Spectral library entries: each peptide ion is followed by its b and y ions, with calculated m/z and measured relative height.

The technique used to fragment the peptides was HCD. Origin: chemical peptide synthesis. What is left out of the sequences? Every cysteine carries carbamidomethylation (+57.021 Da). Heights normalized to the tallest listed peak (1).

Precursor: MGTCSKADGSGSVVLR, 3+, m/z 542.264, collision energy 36
> [175.1190 0.81] = y1
> [189.0692 0.26] = b2
> [288.2030 0.23] = y2
> [290.1169 0.07] = b3
> [387.2714 0.61] = y3
> [486.3398 0.26] = y4
> [544.8066 0.23] = y11^2
> [573.3719 0.24] = y5
> [588.3226 0.21] = y12^2
> [630.3933 0.49] = y6
> [668.3379 0.23] = y13^2
> [717.4254 0.23] = y7
> [718.8618 0.06] = y14^2
> [747.3725 0.30] = y15^2
> [774.4468 0.83] = y8
> [889.4738 0.66] = y9
> [960.5109 1.00] = y10
> [1088.6058 0.10] = y11
> [1175.6378 0.09] = y12

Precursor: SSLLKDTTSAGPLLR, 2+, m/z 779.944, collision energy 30
> [175.0713 0.04] = b2
> [175.1190 0.09] = y1
> [288.1554 0.49] = b3
> [288.2030 0.02] = y2
> [401.2395 0.15] = b4
> [498.3398 0.05] = y4
> [529.3344 0.01] = b5
> [555.3613 0.14] = y5
> [579.8275 0.41] = y11^2
> [626.3984 0.10] = y6
> [636.3695 0.21] = y12^2
> [644.3614 0.15] = b6
> [692.9116 0.11] = y13^2
> [713.4304 0.18] = y7
> [736.4276 0.04] = y14^2
> [745.4091 0.06] = b7
> [814.4781 0.22] = y8
> [846.4567 0.03] = b8
> [915.5258 0.39] = y9
> [933.4888 0.01] = b9
> [1004.5259 0.03] = b10
> [1030.5527 1.00] = y10
> [1061.5474 0.03] = b11
> [1158.6477 0.52] = y11
> [1271.7318 0.11] = y12
> [1384.7682 0.03] = b14
> [1384.8158 0.03] = y13

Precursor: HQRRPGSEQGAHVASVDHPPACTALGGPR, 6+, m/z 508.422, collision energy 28
> [136.5895 0.01] = y2^2
> [165.1002 0.01] = y3^2
> [175.1190 0.04] = y1
> [250.1530 0.06] = y5^2
> [272.1717 0.04] = y2
> [329.1932 0.08] = y3
> [386.2146 1.00] = y4
> [447.8888 0.23] = b12^3
> [474.7415 0.02] = b8^2
> [480.9116 0.12] = b13^3
> [483.2419 0.04] = y14^3
> [499.2987 0.45] = y5
> [504.5907 0.11] = b14^3
> [533.6013 0.04] = b15^3
> [548.7820 0.02] = y11^2
> [567.2816 0.05] = b10^2
> [570.3358 0.08] = y6
> [602.8001 0.13] = b11^2
> [604.9664 0.11] = b17^3
> [650.6528 0.21] = b18^3
> [657.3269 0.02] = y20^3
> [671.3296 0.20] = b12^2
> [683.0037 0.01] = b19^3
> [720.8638 0.02] = b13^2
> [739.0336 0.07] = b21^3
> [756.3823 0.01] = b14^2
> [767.8752 0.01] = y15^2
> [792.3772 0.08] = b22^3
> [826.0598 0.04] = b23^3
> [849.4326 0.01] = b16^2
> [906.9460 0.11] = b17^2
> [975.4755 0.06] = b18^2